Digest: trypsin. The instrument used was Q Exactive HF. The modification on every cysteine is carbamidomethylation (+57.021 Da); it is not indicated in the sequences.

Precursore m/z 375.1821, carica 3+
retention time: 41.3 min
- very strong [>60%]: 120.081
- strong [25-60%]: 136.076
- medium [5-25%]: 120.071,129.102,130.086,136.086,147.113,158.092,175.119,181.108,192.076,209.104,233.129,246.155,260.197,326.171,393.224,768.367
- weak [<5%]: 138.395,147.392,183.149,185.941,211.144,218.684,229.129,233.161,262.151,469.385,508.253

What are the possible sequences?
1. FAHPYDFAR, 99%

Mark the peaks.
120.081: imm F | 136.076: imm Y | 158.092: y1-NH3 | 175.119: y1 | 181.108: internal AH-CO | 209.104: internal AH | 229.129: y2-NH3 | 246.155: y2 | 393.224: y3 | 508.253: y4 | 768.367: y6

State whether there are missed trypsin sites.
None were missed.